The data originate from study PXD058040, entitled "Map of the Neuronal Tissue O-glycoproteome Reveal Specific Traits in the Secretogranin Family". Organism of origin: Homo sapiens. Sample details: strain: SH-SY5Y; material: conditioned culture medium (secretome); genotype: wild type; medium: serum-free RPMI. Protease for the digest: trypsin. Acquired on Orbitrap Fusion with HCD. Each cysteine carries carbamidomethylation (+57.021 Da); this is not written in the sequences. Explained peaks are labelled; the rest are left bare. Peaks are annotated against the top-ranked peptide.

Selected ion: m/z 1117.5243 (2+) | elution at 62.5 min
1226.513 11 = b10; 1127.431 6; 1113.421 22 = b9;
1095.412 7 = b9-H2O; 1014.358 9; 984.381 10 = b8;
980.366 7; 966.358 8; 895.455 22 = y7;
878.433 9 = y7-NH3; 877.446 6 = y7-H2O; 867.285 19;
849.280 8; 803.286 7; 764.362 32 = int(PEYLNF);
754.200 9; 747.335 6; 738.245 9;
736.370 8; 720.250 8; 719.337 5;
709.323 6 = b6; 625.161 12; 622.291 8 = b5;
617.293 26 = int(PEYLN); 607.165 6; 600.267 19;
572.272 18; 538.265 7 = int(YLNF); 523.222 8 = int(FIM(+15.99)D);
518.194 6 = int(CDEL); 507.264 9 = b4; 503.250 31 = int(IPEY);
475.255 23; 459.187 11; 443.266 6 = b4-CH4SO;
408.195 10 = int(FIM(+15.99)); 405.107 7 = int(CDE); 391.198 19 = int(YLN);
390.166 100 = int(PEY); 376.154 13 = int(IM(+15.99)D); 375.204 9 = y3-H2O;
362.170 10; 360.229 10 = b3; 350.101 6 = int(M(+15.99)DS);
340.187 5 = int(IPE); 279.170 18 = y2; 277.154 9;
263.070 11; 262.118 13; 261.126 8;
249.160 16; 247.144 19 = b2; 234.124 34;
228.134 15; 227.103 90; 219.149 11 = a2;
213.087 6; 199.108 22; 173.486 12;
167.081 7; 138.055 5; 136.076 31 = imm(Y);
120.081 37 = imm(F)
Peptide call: VFIM(+15.99)DSCDELIPEYLNFI
Posterior probability: 99%
Molecular formula: C102H152N20O32S2; Matched intensity: 53%; Bonds covered: 10 of 17; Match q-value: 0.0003; Peptide ends: one end was not made by the enzyme; Order not shown by the fragments: V1-F2, C7-D8, P12-N16, F17-I18